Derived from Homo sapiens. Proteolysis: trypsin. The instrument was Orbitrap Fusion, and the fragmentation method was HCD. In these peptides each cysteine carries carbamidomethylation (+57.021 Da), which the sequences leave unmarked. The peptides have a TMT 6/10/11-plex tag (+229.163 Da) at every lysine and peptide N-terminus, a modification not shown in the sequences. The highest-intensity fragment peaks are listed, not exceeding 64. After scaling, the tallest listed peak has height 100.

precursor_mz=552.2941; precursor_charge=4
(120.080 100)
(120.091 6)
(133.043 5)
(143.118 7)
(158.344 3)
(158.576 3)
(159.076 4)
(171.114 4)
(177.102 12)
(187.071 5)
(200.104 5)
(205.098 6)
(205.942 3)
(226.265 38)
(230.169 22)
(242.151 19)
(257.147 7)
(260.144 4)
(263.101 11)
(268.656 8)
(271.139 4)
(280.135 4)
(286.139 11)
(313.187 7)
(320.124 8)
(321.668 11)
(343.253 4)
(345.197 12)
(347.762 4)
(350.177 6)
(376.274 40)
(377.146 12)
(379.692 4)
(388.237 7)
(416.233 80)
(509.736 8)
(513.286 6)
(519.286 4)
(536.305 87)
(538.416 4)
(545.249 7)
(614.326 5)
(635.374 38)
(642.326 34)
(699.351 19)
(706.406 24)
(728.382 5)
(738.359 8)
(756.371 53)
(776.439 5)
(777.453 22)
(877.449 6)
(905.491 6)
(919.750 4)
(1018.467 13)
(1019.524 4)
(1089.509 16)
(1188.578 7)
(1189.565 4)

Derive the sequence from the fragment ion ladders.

The uncharged mass of the precursor at m/z 552.2941 (4+) is 2205.147 Da.

Start at 19.018 (water plus a proton) and follow the y series from the C-terminus:
y1 376.274: +357.256 = K(+229.16)
y2 536.305: +160.031 = C(+57.02)
y3 635.374: +99.069 = V
y4 706.406: +71.032 = A
y5 777.453: +71.047 = A
Remaining mass between the last y ion and MH+: 1428.70 = a gap (residues unknown)

b-ion series, N-terminus onward, starting at 1.007 (a proton):
b1 345.197: +344.190 = D with the terminal +229.16
b2 416.233: +71.036 = A
b3 513.286: +97.053 = P
b4 642.326: +129.040 = E
b5 699.351: +57.025 = G
b6 756.371: +57.020 = G
b8 1018.467: +262.096 = a gap that could be D + F, or M + M
b9 1089.509: +71.042 = A
b10 1188.578: +99.069 = V

From b 1188.578, y 777.453 and the neutral mass: 241.13 = a gap that could be L/I + Q

So far the sequence reads DAPEGG[262.096 Da]AV[241.13 Da]AAVCK, with masses in place of the unread parts.

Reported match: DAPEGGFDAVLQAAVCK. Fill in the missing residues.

FD accounts for the 262.096 gap (calc. 262.095).
LQ accounts for the 241.13 gap (calc. 241.143).
Its calculated mass is 2205.151 Da, and the precursor gives 2205.147.

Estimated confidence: 0.99
Annotation:
y1 376.274
y2 536.305
y2(2+) 268.656
y3 635.374
y4 706.406
y5 777.453
b1 345.197
b2 416.233
b3 513.286
b4 642.326
b5 699.351
b6 756.371
b8 1018.467
b9 1089.509
b10 1188.578
y2-17 519.286
y2-17(2+) 260.144
b6-18 738.359
a2 388.237
internal-AV-28 143.118
internal-EG-28 159.076
internal-AV 171.114
internal-GF-28 177.102
internal-EG 187.071
internal-QA 200.104
internal-GF 205.098
internal-LQ 242.151
internal-FD 263.101
internal-QAA 271.139
internal-DAV 286.139
internal-LQA 313.187
internal-GFD 320.124
internal-GGFD 377.146
Imm-F 120.080
Imm-C(cam) 133.043
intact tag 230.169